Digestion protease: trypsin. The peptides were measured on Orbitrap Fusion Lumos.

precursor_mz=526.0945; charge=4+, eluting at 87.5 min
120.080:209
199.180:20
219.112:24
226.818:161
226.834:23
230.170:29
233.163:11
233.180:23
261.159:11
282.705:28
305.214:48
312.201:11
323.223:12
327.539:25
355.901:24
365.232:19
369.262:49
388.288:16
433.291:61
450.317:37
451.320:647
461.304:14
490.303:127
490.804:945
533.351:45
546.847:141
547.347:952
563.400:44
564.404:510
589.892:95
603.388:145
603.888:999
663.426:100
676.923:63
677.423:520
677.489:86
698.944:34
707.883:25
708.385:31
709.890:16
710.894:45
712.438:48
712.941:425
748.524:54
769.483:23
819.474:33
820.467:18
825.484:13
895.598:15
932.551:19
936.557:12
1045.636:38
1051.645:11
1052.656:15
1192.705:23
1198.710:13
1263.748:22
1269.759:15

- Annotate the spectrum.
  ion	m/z
y1 +K(+304.21)	451.320
y2 +L	564.404
y2(2+)	282.705
y3 +I	677.489
y4 +A	748.524
y5 +F	895.598
b1(2+) +(+304.21)-K(+304.21)	369.262
b2(2+) +Q	433.291
b3(2+) +D	490.804
b4(2+) +I	547.347
b5(2+) +I	603.888
b6(2+) +F	677.423
b7(2+) +A	712.941
b8(2+) +I	769.483
internal-FA	219.112
internal-IF-CO	233.163
internal-IF	261.159
F immonium	120.080
cleaved tag	305.214

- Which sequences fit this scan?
  (+304.21)-K(+304.21)QDIIFAILK(+304.21)
Certainty: very high, 99%